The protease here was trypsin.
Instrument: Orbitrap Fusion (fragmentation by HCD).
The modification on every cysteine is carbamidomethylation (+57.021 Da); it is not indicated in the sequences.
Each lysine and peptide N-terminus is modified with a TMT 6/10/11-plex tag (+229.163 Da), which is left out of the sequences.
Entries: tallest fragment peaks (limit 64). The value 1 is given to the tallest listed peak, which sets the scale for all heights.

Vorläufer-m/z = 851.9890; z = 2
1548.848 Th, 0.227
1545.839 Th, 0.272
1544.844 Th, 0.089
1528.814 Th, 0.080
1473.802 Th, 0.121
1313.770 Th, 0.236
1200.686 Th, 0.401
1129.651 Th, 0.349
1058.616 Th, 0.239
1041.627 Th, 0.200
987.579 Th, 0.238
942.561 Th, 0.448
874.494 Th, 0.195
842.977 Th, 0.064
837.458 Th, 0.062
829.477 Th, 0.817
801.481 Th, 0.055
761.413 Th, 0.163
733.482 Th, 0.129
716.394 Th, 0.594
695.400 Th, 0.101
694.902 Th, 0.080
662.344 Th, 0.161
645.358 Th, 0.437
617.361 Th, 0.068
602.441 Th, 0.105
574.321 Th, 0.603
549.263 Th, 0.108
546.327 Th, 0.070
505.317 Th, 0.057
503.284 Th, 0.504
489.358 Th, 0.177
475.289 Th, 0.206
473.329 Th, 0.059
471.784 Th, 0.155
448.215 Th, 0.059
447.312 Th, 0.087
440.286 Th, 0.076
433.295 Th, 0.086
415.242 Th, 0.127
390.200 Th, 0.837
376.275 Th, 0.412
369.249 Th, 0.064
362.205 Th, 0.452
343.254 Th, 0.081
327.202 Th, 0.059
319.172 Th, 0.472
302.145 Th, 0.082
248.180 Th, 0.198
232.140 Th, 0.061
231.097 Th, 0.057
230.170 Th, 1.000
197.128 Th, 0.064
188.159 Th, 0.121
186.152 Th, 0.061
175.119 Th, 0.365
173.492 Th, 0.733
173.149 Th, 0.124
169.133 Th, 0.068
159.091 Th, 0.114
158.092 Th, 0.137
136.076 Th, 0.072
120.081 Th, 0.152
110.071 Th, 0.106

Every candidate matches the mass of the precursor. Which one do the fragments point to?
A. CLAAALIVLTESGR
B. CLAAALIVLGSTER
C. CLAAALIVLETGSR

(A)
Matches (b and y ions) = 21 for A, 18 for B and 19 for C.

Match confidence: confident, 99%
Peak assignments: 230.170 (tag ion); 390.200 (b1); 829.477 (b6); 574.321 (b3); 716.394 (b5); 503.284 (b2); 319.172 (y3); 362.205 (a1); 942.561 (b7); 645.358 (b4); 1200.686 (y12); 175.119 (y1); 1129.651 (y11); 1058.616 (y10); 987.579 (y9); 1313.770 (y13); 475.289 (a2); 1041.627 (b8); 874.494 (y8); 761.413 (y7); 662.344 (y6); 158.092 (y1-NH3); 549.263 (y5); 302.145 (y3-NH3); 546.327 (a3); 617.361 (a4); 842.977 (prec-H2O²⁺); 369.249 (AALI internal); 232.140 (y2); 327.202 (LAAA internal); 448.215 (y4); 231.097 (TE internal); 801.481 (a6)